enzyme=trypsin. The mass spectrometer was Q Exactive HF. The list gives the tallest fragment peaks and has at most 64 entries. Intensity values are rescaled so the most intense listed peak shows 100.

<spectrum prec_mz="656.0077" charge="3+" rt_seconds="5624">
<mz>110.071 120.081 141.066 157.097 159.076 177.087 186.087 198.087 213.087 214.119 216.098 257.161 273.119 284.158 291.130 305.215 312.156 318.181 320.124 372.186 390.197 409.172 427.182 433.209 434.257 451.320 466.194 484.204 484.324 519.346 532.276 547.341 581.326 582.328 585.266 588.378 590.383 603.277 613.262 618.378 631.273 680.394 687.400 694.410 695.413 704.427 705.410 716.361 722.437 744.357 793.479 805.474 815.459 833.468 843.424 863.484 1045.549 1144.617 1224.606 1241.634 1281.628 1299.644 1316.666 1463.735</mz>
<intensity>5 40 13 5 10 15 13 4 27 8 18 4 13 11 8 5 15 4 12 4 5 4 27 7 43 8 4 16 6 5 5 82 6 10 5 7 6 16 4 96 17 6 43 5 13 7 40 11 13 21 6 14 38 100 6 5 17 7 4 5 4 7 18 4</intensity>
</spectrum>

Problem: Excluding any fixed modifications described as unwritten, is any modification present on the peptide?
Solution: Yes, as follows: a TMTpro tag on the N-terminus.

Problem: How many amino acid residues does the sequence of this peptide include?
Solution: Residues: 17.

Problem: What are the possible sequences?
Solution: {"(+304.21)-ELASQPDVDGFLVGGAS": "99%"}

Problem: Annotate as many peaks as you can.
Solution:
imm(F) 120.081
VG internal 157.097
y2-H2O+ 159.076
y2+ 177.087
GGA internal 186.087
PD internal 213.087
VGG internal 214.119
y3-H2O+ 216.098
y4-H2O+ 273.119
y4+ 291.130
cleaved tag 305.215
PDV internal 312.156
GFL internal 318.181
DGF internal 320.124
y5-H2O+ 372.186
y5+ 390.197
PDVD internal 427.182
DGFL internal 433.209
b1+ 434.257
PDVDG internal 484.204
a2+ 519.346
b2+ 547.341
a3+ 590.383
b3+ 618.378
PDVDGF internal 631.273
b4-H2O+ 687.400
b4+ 705.410
a5+ 805.474
b5-H2O+ 815.459
b5+ 833.468
b7+ 1045.549
b8+ 1144.617
b9-H2O+ 1241.634
b10-NH3+ 1299.644
b10+ 1316.666
b11+ 1463.735

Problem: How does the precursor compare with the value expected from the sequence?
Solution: The calculated m/z comes out at 656.0078, for an error of -0.2 ppm.

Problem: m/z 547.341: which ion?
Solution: The peak at m/z 547.341 belongs to b2+, i.e. the first 2 residues (EL), charge 1+.

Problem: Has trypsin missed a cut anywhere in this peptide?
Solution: None were missed.

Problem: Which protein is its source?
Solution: Triosephosphate isomerase (Tpi1, P48500), residues 220 to 236 (other genes whose proteins hold it: 3).